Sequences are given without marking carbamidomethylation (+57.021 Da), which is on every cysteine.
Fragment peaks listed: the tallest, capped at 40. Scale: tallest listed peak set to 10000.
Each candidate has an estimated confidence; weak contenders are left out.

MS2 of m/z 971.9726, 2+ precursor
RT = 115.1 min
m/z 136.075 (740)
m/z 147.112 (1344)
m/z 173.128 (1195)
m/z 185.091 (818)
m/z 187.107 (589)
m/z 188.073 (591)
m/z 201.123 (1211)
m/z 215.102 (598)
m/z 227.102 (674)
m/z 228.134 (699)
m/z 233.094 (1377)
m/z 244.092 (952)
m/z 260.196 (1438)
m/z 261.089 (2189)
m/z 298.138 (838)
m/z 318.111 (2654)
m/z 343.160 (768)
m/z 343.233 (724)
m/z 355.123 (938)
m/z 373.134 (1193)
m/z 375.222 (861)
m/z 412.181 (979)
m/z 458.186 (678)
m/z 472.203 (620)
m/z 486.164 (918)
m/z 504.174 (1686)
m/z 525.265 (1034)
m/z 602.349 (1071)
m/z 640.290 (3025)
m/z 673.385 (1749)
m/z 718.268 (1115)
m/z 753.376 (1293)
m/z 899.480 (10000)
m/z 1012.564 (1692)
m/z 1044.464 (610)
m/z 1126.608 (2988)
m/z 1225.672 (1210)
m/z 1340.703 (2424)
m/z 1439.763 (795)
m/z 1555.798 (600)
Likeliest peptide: MEGADVDVNLPEANIDIK
Posterior probability: 99%
PTMs: none | Molecular formula: C82H135N21O31S | Theoretical neutral mass: 1941.9354 Da | Bond coverage: 13 of 17 | Protein: AHNAK nucleoprotein (AHNAK, A0A671VWS5) | Location: 1996-2013 | Protein's organism: Sparus aurata | Neutral mass: 1941.931 Da | Order not shown by the fragments: M1-E2, A4-D5, P11-E12, N14-I15
Peaks accounted for: 147.11 [y1]; 187.11 [int. DV-CO]; 215.10 [int. DV]; 227.10 [int. PE]; 228.13 [int. NL]; 233.09 [a2]; 244.09 [int. GAD]; 260.20 [y2]; 261.09 [b2]; 298.14 [int. PEA]; 318.11 [b3]; 343.16 [int. NID]; 373.13 [int. EGAD]; 375.22 [y3]; 412.18 [int. PEAN]; 486.16 [b5-H2O]; 504.17 [b5]; 525.27 [int. PEANI]; 602.35 [y5]; 640.29 [int. PEANID]; 673.39 [y6]; 718.27 [b7]; 899.48 [y8]; 1012.56 [y9]; 1044.46 [b10]; 1126.61 [y10]; 1225.67 [y11]; 1340.70 [y12]; 1439.76 [y13]

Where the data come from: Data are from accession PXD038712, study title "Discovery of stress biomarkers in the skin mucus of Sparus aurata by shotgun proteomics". The sample material stems from Sparus aurata. Conditions of this sample: material: skin mucus; treatment: hypoxia. Digestion enzyme: trypsin. MS/MS acquired on Q Exactive.